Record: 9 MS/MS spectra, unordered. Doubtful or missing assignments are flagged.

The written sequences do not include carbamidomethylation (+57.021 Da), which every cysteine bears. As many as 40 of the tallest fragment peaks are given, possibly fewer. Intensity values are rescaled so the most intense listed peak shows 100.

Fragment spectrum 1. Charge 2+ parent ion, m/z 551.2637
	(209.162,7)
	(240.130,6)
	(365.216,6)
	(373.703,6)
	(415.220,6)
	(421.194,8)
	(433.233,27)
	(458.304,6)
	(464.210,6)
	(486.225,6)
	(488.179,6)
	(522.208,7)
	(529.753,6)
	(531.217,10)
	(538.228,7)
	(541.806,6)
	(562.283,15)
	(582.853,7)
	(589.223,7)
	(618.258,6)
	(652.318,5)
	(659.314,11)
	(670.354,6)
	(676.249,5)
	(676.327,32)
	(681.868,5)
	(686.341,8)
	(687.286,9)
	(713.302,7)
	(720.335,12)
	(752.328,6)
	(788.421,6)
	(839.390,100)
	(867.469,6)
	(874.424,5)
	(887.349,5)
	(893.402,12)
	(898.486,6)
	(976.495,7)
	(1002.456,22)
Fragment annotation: -
Potential peptides: no peptide assigned

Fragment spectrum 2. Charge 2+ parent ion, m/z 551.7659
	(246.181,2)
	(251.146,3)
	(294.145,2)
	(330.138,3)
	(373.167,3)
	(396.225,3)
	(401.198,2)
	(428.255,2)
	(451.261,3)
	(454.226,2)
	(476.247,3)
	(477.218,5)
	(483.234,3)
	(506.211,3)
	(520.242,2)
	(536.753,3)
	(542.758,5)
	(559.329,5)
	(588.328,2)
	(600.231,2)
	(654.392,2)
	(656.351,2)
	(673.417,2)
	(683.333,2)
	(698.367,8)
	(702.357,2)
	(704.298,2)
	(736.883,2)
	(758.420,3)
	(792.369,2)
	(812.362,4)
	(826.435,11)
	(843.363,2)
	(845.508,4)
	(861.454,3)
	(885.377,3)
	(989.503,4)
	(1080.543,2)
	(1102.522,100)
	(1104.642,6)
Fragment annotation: -
Potential peptides: none found

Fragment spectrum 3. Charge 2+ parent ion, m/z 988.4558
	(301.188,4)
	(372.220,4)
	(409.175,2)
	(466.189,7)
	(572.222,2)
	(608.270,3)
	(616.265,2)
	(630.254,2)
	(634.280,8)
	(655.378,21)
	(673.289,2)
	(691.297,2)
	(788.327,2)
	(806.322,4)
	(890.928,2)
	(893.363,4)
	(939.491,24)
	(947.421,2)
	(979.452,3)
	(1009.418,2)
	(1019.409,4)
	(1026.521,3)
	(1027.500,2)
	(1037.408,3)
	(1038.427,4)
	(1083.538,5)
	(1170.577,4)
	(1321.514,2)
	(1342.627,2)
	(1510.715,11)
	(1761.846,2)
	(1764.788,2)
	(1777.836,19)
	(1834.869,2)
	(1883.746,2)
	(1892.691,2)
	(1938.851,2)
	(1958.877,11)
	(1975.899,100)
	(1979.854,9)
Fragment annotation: -
Potential peptides: no reliable match

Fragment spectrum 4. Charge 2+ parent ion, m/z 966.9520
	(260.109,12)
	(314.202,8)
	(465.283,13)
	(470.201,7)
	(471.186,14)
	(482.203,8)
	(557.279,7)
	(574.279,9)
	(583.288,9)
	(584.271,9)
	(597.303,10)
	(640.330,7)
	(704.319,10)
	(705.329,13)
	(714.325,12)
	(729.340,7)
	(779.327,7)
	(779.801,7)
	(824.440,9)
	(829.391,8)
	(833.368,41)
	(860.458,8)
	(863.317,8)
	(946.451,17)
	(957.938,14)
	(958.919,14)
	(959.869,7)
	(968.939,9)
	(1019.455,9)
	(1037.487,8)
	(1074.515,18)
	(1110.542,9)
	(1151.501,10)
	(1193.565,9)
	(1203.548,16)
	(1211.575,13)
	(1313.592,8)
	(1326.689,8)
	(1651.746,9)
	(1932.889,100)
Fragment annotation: -
Potential peptides: unassigned

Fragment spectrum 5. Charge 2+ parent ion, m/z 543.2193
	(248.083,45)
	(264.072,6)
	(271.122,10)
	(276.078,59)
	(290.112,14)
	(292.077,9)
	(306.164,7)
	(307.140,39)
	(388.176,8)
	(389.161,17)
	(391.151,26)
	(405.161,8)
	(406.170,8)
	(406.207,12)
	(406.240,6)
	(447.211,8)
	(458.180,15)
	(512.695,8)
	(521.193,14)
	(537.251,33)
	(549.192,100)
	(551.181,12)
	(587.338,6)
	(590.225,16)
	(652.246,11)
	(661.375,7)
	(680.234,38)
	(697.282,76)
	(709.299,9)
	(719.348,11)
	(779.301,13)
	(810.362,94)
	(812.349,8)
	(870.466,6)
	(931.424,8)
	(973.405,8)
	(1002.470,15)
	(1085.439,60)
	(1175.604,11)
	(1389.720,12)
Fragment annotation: -
Potential peptides: no confident match

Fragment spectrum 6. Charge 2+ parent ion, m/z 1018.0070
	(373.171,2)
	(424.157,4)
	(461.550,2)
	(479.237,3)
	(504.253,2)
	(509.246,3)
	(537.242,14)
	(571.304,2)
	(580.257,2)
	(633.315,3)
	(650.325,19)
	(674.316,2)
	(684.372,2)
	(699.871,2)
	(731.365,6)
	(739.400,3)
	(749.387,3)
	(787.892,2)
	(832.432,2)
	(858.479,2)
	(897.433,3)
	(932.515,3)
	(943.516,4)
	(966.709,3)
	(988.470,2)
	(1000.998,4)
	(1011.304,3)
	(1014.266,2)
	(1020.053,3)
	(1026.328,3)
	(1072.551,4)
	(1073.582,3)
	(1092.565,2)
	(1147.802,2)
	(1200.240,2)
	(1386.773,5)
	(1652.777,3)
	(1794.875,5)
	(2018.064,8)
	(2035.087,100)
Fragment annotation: -
Potential peptides: no peptide assigned

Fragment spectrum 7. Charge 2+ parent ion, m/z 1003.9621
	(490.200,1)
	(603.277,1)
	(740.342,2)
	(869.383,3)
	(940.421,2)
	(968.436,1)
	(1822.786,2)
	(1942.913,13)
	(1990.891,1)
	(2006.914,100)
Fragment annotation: 968.436: y8, 1822.786: y16, 603.277: b6, 740.342: b7 +H, 869.383: b8 +E, 940.421: b9 +A, 2006.914: precursor
Potential peptides:
* IASEMAHEAVELTSSEM(ox)R [highly likely, 90%]
Modifications: oxidation on M17
Error: +0.6 ppm
Backbone bonds with an ion: 6 of 17
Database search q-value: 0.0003
Order not fixed by the main ion series: I1-A2, S3-A6, E11-R18

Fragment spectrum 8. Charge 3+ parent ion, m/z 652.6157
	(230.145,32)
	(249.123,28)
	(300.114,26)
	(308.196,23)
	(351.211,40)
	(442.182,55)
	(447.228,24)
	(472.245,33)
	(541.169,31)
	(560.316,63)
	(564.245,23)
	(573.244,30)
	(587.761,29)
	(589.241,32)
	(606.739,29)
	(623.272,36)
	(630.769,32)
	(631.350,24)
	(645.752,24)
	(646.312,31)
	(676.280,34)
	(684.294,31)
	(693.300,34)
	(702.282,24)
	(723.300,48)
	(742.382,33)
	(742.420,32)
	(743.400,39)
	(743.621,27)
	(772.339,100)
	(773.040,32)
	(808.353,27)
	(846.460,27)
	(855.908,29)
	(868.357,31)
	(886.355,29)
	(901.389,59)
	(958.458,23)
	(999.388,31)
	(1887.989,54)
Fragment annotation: 573.244: y4, 772.339: y6 +AQ, 901.389: y7 +E, 587.761: y9^2 +CL, 623.272: y10^2 +A, 564.245: b5, 442.182: y7-H2O^2, 693.300: b6-H2O
Potential peptides:
* QSNFSFACLEAQEHCK [highly likely, 90%]
Modifications: only the fixed ones
Error: -2.5 ppm
Backbone bonds with an ion: 6 of 15
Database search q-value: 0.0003
Order not fixed by the main ion series: Q1-S5, C8-L9, A11-Q12, E13-K16

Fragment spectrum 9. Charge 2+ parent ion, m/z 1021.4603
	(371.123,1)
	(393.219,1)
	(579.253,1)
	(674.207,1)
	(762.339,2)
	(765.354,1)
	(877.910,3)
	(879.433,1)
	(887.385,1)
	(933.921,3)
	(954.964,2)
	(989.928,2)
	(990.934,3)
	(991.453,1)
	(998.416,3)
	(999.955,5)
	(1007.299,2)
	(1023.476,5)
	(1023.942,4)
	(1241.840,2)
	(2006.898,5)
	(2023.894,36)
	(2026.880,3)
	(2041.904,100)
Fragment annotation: -
Potential peptides: not identified

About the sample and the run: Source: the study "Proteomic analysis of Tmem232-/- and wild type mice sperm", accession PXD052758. The sample derives from Mus musculus. Sperm lysed in 8 M urea with protease inhibitors, sonicated, BCA-quantified, trypsin-digested, TMT-labelled; UPLC coupled to timsTOF Pro; MaxQuant search against UniProt mouse. Proteins were cut into peptides with trypsin. The instrument in this experiment was timsTOF Pro. These are deconvoluted peaks, so an ion of higher charge, the precursor included, can appear at its 1+ m/z.